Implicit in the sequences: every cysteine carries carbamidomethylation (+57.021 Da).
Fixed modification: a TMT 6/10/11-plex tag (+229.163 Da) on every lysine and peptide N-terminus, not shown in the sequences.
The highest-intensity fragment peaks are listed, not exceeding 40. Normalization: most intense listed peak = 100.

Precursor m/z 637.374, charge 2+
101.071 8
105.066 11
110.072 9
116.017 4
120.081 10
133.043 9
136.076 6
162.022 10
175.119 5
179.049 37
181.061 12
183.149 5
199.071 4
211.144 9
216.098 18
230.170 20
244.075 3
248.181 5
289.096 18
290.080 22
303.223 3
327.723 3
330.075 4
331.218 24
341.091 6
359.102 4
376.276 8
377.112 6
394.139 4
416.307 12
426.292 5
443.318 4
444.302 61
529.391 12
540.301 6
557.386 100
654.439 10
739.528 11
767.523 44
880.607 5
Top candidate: TIIPLISQC
How sure: confident
Cleavages seen: 7 of 8
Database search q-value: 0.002
Protein match: Malate dehydrogenase, mitochondrial (Mdh2, P08249)
Organism: Mus musculus
Precursor neutral mass: 1272.733 Da
Order taken from the database: S7-Q8
Matched peaks:
101.071 8 imm(Q)
105.066 11 ?
110.072 9 ?
116.017 4 ?
120.081 10 ?
133.043 9 imm(C(cam))
136.076 6 ?
162.022 10 ?
175.119 5 ?
179.049 37 y(1)
181.061 12 ?
183.149 5 internal-IP-CO
199.071 4 ?
211.144 9 internal-IP
216.098 18 internal-SQ
230.170 20 whole tag
244.075 3 ?
248.181 5 ?
289.096 18 y(2)-H2O
290.080 22 y(2)-NH3
303.223 3 a(1)
327.723 3 ?
330.075 4 ?
331.218 24 b(1)
341.091 6 ?
359.102 4 ?
376.276 8 ?
377.112 6 y(3)-NH3
394.139 4 y(3)
416.307 12 a(2)
426.292 5 b(2)-H2O
443.318 4 ?
444.302 61 b(2)
529.391 12 a(3)
540.301 6 ?
557.386 100 b(3)
654.439 10 b(4)
739.528 11 a(5)
767.523 44 b(5)
880.607 5 b(6)

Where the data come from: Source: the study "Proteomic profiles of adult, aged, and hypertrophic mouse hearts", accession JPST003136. The material is from Mus musculus. The study examines how protein isoform usage in the mouse heart changes with age and with isoproterenol-induced pathological hypertrophy, compared with the fetal gene program. Adult and aged mice of both sexes received saline or isoproterenol by osmotic pump for 7 or 14 days. Left ventricle proteomes were multiplexed with TMT 10-plex. Conditions of this sample: strain: C57BL/6J; material: heart left ventricle. The enzyme used for digestion was trypsin. Which instrument and fragmentation? Q Exactive and HCD.